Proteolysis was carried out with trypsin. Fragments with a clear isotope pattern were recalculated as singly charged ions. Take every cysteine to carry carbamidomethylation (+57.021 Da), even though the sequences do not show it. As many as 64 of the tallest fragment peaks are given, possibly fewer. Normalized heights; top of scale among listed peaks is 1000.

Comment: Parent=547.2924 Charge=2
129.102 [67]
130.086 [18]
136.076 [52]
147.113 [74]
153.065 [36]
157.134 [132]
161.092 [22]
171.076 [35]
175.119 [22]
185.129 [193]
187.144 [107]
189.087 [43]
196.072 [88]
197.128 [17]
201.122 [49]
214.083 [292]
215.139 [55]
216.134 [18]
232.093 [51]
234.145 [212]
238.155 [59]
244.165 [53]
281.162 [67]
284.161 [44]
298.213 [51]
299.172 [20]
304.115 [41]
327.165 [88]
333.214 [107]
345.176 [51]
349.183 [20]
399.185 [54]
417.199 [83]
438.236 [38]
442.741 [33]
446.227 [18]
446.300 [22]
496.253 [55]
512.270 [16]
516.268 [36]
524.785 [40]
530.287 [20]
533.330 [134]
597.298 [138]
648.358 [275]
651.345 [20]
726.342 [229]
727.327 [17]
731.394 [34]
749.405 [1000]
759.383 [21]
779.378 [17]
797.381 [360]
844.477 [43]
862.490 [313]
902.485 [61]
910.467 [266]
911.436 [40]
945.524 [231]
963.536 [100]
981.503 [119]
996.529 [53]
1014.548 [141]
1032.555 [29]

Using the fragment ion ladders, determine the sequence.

The neutral mass of the precursor (m/z 547.2924, 2+) is 1092.570 Da.

From a start of water plus a proton (19.018), the y ions read from the C-terminal end:
y1 147.113: +128.095 = K
y2 234.145: +87.032 = S
y3 333.214: +99.069 = V
y4 446.300: +113.086 = L/I
y5 533.330: +87.030 = S
y6 648.358: +115.028 = D
y7 749.405: +101.047 = T
y8 862.490: +113.085 = L/I
y9 963.536: +101.046 = T
Last y ion to whole peptide (MH+): 130.04 = S with the terminal +43.01

The b ladder begins at 1.007 (a proton) and is read from the N-terminus:
b2 232.093: +231.086 = possibly A + C(+57.02)
b3 345.176: +113.083 = L/I
b4 446.227: +101.051 = T

Peptide matched to the spectrum: [Carbamyl]-STLTDSLVSK, computed mass 1092.566 Da. The steps do not tell L from I, so the letters chosen there are not shown by the ladders.

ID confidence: 0.85
Marked peaks:
129.102,y1-H2O
130.086,y1-NH3
147.113,y1
187.144,internal-TL-CO
197.128,internal-TL-H2O
201.122,internal-SL
214.083,b2-H2O
215.139,internal-TL
216.134,y2-H2O
232.093,b2
234.145,y2
304.115,internal-TDS
327.165,b3-H2O
333.214,y3
345.176,b3
417.199,internal-LTDS
446.227,b4
446.300,y4
533.330,y5
648.358,y6
731.394,y7-H2O
749.405,y7
844.477,y8-H2O
862.490,y8
945.524,y9-H2O
963.536,y9